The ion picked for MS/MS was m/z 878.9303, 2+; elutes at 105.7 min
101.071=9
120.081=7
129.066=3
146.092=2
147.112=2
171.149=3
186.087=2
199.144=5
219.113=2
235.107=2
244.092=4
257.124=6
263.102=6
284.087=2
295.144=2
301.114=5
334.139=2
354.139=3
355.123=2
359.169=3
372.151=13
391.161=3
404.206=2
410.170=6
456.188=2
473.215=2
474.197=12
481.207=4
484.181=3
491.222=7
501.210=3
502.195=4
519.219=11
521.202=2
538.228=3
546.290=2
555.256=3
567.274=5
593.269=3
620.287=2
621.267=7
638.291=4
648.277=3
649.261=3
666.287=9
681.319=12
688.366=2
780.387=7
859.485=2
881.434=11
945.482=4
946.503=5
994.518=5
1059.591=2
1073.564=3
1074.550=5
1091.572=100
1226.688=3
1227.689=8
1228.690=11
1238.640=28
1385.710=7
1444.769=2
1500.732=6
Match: AGQDFFPLTVNYQEK (confident, 99%)
Formula: C81H117N19O25
Error: -0.4 ppm
Share of listed intensity explained: 76%
Bond coverage: 11 of 14
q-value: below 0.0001
Order taken from the database: A1-G2, Y12-E14
Fragment ions:
101.071,a2
120.081,imm F
129.066,b2
147.112,y1
186.087,int(GQ)
235.107,int(DF-28)
244.092,int(QD)
257.124,b3
263.102,int(DF)
295.144,int(FF)
301.114,int(GQD)
354.139,b4-18
355.123,b4-17
372.151,b4
391.161,int(QDF)
410.170,int(DFF)
491.222,a5
501.210,b5-18
502.195,b5-17
519.219,b5
538.228,int(QDFF)
546.290,y9^2
567.274,y4
638.291,a6
648.277,b6-18
649.261,b6-17
666.287,b6
681.319,y5
688.366,int(PLTVNY)
780.387,y6
881.434,y7
994.518,y8
1073.564,y9-18
1074.550,y9-17
1091.572,y9
1238.640,y10
1385.710,y11
1500.732,y12

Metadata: The protease here was trypsin. Tandem mass spectra were obtained on Orbitrap Exploris 480 by means of HCD fragmentation.